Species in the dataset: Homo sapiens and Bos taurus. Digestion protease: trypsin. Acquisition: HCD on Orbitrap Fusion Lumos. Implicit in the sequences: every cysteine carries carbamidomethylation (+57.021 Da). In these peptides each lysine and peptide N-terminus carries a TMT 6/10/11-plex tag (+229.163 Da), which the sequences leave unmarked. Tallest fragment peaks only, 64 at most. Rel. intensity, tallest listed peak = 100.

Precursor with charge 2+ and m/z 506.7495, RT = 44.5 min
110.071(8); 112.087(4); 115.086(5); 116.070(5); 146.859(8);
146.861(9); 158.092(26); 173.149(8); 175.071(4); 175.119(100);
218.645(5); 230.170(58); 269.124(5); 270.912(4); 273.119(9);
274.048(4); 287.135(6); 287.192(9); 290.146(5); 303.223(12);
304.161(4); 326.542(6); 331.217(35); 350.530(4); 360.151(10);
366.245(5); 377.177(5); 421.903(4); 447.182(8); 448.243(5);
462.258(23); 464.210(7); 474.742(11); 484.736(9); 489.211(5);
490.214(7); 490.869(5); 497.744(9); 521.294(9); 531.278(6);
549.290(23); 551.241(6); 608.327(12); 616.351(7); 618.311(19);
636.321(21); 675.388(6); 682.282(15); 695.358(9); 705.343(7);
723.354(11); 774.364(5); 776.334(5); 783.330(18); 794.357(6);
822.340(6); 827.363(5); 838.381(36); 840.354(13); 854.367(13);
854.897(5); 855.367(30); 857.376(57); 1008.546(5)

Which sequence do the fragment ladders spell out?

The precursor at m/z 506.7495 with charge 2+ has a neutral mass of 1011.484 Da.

The y-ion series, read from the C-terminus, with a start of 19.018 (water plus a proton):
y1 175.119: +156.101 = R
y2 290.146: +115.027 = D
y3 377.177: +87.031 = S
y4 464.210: +87.033 = S
y5 551.241: +87.031 = S
y6 682.282: +131.041 = M
Gap between the last y ion and the whole peptide (MH+): 330.21 = T with the terminal +229.16

The b ladder begins at 1.007 (a proton) and is read from the N-terminus:
b1 331.217: +330.210 = T with the terminal +229.16
b2 462.258: +131.041 = M
b3 549.290: +87.032 = S
b4 636.321: +87.031 = S
b5 723.354: +87.033 = S
b6 838.381: +115.027 = D
From the last b ion up to MH+ less water: 156.10 = R

The spectrum matches TMSSSDR, whose calculated mass is 1011.486 Da.

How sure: 0.99
Marked peaks:
immonium R-NH3	112.087
y1-NH3	158.092
internal SS	175.071
y1	175.119
tag ion	230.170
y2-NH3	273.119
y2	290.146
a1	303.223
b1	331.217
y3-NH3	360.151
y3	377.177
y4-NH3	447.182
b2	462.258
y4	464.210
prec-H2O^2	497.744
a3	521.294
b3-H2O	531.278
b3	549.290
y5	551.241
a4	608.327
b4-H2O	618.311
b4	636.321
y6	682.282
a5	695.358
b5-H2O	705.343
b5	723.354
b6	838.381